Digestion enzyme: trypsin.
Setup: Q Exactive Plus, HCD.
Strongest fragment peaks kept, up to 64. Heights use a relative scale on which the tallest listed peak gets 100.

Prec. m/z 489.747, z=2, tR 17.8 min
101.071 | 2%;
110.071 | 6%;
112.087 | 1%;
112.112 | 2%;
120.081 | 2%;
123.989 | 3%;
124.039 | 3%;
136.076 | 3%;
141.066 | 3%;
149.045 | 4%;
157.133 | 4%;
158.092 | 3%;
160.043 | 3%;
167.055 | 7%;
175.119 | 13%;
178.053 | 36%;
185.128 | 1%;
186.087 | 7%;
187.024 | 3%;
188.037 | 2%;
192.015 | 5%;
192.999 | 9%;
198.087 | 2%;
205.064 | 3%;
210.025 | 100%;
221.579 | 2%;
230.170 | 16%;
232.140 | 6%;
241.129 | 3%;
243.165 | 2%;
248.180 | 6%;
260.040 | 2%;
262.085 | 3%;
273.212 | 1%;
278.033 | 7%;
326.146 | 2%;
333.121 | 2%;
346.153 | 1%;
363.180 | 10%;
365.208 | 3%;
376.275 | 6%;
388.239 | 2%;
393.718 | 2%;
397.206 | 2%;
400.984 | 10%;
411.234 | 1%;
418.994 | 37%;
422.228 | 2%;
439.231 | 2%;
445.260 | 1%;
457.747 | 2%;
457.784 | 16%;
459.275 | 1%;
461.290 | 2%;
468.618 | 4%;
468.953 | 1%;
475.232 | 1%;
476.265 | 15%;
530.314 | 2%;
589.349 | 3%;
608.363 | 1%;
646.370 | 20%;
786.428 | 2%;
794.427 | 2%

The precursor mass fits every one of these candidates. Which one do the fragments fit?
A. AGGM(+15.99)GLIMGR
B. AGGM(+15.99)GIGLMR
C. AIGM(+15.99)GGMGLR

A.

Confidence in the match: near certain, 99%
Fragment matches:
a2+: 101.071
R-NH3 immonium: 112.087
a3+: 158.092
y1+: 175.119
b3+: 186.087
y2+: 232.140
b5-CH4SO+: 326.146
b4+: 333.121
y3-NH3+: 346.153
y3+: 363.180
y7-CH4SO++: 365.208
y7++: 397.206
b6-CH4SO+: 439.231
precursor-CH4SO++: 457.747
y4+: 476.265
y5+: 589.349
y6+: 646.370
y8-CH4SO+: 786.428